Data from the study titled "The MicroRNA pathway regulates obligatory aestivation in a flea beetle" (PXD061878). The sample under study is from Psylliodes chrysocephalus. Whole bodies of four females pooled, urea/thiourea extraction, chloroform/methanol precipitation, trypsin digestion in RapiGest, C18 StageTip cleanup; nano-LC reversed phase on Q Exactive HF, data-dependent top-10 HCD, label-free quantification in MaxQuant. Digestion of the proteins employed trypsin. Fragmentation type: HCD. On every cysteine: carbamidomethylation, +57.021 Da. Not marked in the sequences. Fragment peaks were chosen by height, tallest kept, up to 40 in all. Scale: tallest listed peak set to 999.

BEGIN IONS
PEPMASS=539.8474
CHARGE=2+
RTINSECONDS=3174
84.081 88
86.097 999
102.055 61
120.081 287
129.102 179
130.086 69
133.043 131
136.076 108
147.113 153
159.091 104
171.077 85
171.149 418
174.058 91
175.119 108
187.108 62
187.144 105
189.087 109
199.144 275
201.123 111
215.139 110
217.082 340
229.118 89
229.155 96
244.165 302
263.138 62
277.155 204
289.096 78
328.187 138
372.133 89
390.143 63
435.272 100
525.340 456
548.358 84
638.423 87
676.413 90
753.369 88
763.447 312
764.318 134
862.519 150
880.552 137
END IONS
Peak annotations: 147.11 (y1), 525.34 (y5), 638.42 (y6), 880.55 (y8), 199.14 (b2), 328.19 (b3), 129.10 (y1-18), 130.09 (y1-17), 171.15 (a2), 201.12 (int. VE-28), 229.12 (int. VE), 84.08 (Imm-K-17), 86.10 (Imm-L/I), 102.06 (Imm-E)
Putative IDs:
- VVELLPPALK - 99%
Calculated mass: 1077.6798 Da
Mass error: +0.4 ppm
Matched intensity: 48%
Cleavages seen: 5 of 9
Protein: Zinc finger RNA-binding protein (PSYICH_LOCUS7989, A0A9P0CW81)
Position in protein: 556-565
Protein's organism: Psylliodes chrysocephalus
Measured neutral mass: 1077.680 Da
Another precursor seems to contribute: TDVSQLFLR, 2+, precursor 539.80. Ions: 175.12 (y1), 217.08 (b2), 435.27 (y3), 548.36 (y4), 676.41 (y5), 763.45 (y6), 862.52 (y7)